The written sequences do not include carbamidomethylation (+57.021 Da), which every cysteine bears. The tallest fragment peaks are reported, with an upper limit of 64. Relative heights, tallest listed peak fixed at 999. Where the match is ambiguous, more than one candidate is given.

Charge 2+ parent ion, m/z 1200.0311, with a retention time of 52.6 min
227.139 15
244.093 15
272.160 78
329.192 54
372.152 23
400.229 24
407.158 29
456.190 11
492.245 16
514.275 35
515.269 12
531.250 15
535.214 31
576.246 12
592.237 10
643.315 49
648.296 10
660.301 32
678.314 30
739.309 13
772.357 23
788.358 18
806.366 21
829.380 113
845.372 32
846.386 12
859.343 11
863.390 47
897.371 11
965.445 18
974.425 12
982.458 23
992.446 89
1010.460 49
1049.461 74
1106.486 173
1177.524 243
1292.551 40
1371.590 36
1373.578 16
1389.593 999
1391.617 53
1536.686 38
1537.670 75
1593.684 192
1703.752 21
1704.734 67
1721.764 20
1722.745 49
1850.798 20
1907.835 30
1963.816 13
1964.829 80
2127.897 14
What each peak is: 244.09 (int(EN)), 272.16 (b3), 329.19 (y3), 372.15 (int(GGEQ)), 400.23 (y4), 407.16 (int(YGGE)), 492.25 (b5), 514.28 (y5), 531.25 (b6-H2O), 643.32 (y6), 660.30 (b7-H2O), 678.31 (b7), 772.36 (y7), 788.36 (b8-H2O), 806.37 (b8), 829.38 (y8), 845.37 (b9-H2O), 863.39 (b9), 974.43 (y9-H2O), 982.46 (a10), 992.45 (y9), 1010.46 (b10), 1049.46 (y10), 1106.49 (y11), 1177.52 (y12), 1292.55 (y13), 1371.59 (y14-H2O), 1389.59 (y14), 1536.69 (y15), 1593.68 (y16), 1703.75 (y17-H2O), 1704.73 (y17-NH3), 1721.76 (y17), 1850.80 (y18), 1907.84 (y19), 1964.83 (y20), 2127.90 (b22)
Suggested sequence: SALYGGEQGFPDAGGYGEENAGPR 99%
Modified residues: none; Theoretical neutral mass: 2398.0462 Da; Precursor mass error: +0.6 ppm; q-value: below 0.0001; Source protein: Uncharacterized protein (SMACR_01233, A0A8S8ZNB2); Protein positions: 207-230; Species: Sordaria macrospora; Neutral mass: 2398.048 Da; Stretches of unproven order: S1-L3, P23-R24

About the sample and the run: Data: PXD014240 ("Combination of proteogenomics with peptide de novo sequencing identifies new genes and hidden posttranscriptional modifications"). In terms of species, the sample is from Sordaria macrospora. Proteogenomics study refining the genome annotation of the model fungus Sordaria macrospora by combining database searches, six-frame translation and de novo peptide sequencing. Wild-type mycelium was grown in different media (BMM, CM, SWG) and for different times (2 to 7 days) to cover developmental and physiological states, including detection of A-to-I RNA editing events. Sample conditions: strain: R19027 (wild type); genotype: wild type; genome: PRJNA391581; material: mycelium; time: 7 days; medium: BMM liquid medium; method: trypsin digestion, pH 8. Cleavage enzyme: trypsin.